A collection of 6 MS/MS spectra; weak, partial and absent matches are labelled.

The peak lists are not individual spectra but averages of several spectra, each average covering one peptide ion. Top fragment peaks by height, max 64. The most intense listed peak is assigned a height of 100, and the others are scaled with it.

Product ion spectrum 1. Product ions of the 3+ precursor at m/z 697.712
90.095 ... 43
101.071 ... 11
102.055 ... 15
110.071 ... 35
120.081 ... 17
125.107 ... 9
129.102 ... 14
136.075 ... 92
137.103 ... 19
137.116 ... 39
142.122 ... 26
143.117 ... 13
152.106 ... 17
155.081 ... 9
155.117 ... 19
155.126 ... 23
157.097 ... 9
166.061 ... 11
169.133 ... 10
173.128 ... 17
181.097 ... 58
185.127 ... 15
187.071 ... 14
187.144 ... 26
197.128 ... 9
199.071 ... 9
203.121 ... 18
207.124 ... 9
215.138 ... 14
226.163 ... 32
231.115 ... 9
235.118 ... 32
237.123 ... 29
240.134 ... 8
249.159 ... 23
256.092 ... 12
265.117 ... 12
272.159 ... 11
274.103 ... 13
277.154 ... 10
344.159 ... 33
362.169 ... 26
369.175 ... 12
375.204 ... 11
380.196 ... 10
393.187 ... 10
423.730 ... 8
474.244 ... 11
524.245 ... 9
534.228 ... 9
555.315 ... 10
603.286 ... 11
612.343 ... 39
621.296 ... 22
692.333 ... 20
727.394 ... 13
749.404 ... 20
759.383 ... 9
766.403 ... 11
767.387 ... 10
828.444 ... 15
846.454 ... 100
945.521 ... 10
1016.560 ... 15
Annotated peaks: 846.454 is y8, 136.075 is Y immonium, 612.343 is y6, 137.116 is y1-18, 110.071 is H immonium, 344.159 is PTY-18 internal, 226.163 is y2, 187.144 is a2, 362.169 is PTY internal, 155.126 is y1, 621.296 is PHGTVE internal, 749.404 is y7, 828.444 is y8-18, 1016.560 is y10, 102.055 is E immonium, 215.138 is b2, 274.103 is GES internal, 256.092 is GES-18 internal, 272.159 is SIA internal, 375.204 is y7^2, 393.187 is PHGT internal, 555.315 is y5, 945.521 is y9, 197.128 is b2-18, 423.730 is y8^2
Peptide call: LTPTYLGESIAVPHGTVEAK(+8)
Assignment confidence: 90%

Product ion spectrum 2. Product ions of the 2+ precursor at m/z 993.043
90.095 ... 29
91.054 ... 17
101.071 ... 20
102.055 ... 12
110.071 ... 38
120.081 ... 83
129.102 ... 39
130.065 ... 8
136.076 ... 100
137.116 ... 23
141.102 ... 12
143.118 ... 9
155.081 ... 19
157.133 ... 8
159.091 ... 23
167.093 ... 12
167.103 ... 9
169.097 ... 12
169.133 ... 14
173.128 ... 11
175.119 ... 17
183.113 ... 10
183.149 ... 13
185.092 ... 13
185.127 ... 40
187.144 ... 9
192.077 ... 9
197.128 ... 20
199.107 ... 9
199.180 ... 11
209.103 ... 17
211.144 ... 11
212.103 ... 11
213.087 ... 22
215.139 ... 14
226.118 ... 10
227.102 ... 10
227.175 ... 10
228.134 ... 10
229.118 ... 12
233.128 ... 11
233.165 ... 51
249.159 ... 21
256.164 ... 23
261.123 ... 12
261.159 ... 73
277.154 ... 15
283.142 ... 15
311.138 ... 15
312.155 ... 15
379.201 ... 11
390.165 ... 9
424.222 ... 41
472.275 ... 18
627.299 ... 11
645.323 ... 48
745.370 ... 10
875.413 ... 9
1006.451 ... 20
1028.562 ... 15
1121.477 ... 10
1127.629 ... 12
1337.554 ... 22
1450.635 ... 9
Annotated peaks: 185.127 is y1, 197.128 is b2-18, 472.275 is y4, 1028.562 is y10, 215.139 is b2, 1127.629 is b12, 102.055 is E immonium, 745.370 is y7, 187.144 is a2
Peptide call: LTEAGVTSVVGLLGTDSISR(+10)
Assignment confidence: 90%

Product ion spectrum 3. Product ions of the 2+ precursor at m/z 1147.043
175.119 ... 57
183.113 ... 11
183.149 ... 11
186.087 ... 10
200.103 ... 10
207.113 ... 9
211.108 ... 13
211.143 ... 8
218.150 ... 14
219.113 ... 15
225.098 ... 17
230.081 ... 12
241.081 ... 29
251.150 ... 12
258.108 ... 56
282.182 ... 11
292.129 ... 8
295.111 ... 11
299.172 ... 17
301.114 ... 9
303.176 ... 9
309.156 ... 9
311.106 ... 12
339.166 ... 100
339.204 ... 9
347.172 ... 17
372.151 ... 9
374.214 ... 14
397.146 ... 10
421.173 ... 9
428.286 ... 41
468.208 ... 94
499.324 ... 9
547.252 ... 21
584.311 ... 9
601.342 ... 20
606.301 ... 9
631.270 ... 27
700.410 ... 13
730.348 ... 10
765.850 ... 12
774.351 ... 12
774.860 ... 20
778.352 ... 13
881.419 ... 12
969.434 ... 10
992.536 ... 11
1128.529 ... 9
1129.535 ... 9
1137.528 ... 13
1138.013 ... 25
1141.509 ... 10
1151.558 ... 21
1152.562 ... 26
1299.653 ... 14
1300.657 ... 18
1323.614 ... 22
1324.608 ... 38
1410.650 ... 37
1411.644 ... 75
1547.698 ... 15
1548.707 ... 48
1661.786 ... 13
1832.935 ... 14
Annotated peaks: 175.119 is y1, 1410.650 is y12, 1152.562 is y9 M+1, 1323.614 is y11, 1151.558 is y9, 774.860 is y13^2 M+1, 601.342 is y5, 299.172 is NLA internal, 1547.698 is y13, 374.214 is y3, 700.410 is y6, 765.850 is y13-17^2, 774.351 is y13^2, 397.146 is HSGD internal, 186.087 is b1, 303.176 is y2, 584.311 is y5-17
Peptide call: (cam)-QVQGYLHSGDC(cam)YQVNLAQR
Assignment confidence: 95%

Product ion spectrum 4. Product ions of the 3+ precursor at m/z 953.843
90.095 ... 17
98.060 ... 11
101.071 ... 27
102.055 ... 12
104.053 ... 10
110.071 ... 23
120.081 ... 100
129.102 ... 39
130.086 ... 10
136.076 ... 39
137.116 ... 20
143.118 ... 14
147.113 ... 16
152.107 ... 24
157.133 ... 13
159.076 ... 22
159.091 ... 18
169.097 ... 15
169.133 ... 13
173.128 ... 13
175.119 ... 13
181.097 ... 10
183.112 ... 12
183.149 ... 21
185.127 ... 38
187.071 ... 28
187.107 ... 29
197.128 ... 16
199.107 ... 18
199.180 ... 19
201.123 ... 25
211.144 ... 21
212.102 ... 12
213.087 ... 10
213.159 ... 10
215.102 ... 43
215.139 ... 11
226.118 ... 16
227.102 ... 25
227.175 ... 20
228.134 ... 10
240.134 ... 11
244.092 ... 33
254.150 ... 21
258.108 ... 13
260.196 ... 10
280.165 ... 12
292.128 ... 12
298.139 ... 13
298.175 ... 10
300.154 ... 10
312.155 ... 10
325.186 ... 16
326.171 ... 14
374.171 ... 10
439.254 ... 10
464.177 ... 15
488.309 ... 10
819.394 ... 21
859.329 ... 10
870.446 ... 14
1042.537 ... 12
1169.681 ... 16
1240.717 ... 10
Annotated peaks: 120.081 is F immonium, 129.102 is y1-18, 244.092 is b3, 187.071 is b2, 101.071 is Q immonium, 159.076 is a2, 1169.681 is y10, 325.186 is AGK(cr) internal, 147.113 is y1, 258.108 is DAA internal, 102.055 is E immonium, 300.154 is LDA internal, 260.196 is y2, 228.134 is VAG internal, 1240.717 is y11, 488.309 is y4, 130.086 is y1-17
Peptide call: DAGFQAFADKVLDAAVAGK(cr)ITDVEVLK
Assignment confidence: 90%

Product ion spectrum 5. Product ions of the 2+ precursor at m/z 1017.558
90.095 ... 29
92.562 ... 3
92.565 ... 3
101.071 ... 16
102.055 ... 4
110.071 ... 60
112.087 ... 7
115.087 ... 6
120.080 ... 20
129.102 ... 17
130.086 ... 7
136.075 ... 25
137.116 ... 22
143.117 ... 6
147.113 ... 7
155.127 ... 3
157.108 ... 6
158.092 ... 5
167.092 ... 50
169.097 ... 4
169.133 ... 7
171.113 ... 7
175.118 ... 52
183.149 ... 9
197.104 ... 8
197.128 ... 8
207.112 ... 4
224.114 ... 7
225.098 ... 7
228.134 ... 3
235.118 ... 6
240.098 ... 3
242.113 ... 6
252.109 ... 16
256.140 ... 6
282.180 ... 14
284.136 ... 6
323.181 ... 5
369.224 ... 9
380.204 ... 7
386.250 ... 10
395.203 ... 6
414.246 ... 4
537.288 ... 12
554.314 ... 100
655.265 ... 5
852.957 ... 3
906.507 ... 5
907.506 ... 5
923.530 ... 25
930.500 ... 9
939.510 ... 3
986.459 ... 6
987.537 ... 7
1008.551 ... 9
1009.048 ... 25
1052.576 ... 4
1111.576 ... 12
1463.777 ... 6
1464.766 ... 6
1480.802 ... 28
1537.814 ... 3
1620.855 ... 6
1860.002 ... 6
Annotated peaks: 554.314 is y4, 110.071 is H immonium, 175.118 is y1, 1480.802 is b14, 1009.048 is prec-17^2, 923.530 is b9, 282.180 is PIA internal, 537.288 is y4-17, 1111.576 is y9, 386.250 is a4, 930.500 is b17^2, 1008.551 is prec-18^2, 197.104 is b2-17, 112.087 is R-17 immonium, 380.204 is GHK(cam) internal, 1464.766 is b14-17 M+1, 284.136 is b3-17, 1620.855 is y14, 157.108 is y1-18, 1463.777 is b14-17, 1860.002 is b17, 907.506 is b9-17 M+1, 906.507 is b9-17, 158.092 is y1-17, 323.181 is HK(cam) internal, 1052.576 is b10, 102.055 is E immonium, 414.246 is b4, 939.510 is y17^2, 1537.814 is b15
Peptide call: RGSLPIALDEVITDGHK(cam)R
Assignment confidence: 45%
Close rivals: RGSLPIALDEVITDGH(cam)KR [45%]

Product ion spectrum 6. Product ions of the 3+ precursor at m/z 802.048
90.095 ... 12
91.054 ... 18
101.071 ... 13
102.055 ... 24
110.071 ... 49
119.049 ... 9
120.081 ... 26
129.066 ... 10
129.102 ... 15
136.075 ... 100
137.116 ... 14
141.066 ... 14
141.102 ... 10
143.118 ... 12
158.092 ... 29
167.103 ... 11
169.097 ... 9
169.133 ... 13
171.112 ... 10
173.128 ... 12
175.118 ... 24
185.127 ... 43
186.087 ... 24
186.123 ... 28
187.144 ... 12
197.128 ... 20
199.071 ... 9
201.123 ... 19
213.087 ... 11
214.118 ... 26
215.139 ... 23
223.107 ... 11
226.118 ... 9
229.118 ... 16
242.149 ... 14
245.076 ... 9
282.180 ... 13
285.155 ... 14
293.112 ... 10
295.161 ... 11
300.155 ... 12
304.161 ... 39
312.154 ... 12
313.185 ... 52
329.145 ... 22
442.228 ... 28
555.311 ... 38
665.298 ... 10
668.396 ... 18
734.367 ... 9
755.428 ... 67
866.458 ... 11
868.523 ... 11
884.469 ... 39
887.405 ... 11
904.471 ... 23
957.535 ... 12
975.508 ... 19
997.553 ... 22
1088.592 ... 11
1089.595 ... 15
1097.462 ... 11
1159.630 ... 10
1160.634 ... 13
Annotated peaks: 136.075 is Y immonium, 755.428 is y6, 313.185 is y2, 110.071 is H immonium, 185.127 is y1, 884.469 is y7, 555.311 is y4, 158.092 is a2, 442.228 is y3, 120.081 is F immonium, 102.055 is E immonium, 186.087 is b2, 997.553 is y8, 201.123 is SL internal, 668.396 is y5, 229.118 is VE internal, 285.155 is b3, 101.071 is Q immonium, 300.155 is AVE internal, 143.118 is AV-28 internal, 173.128 is SL-28 internal, 1097.462 is b10-18, 866.458 is y7-18, 171.112 is AV internal, 293.112 is YE internal, 665.298 is b6
Peptide call: NAVENHFDTSYELESLLEQR(+10)
Assignment confidence: 99%

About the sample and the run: The biological material was derived from Escherichia coli. Dissociation method: HCD.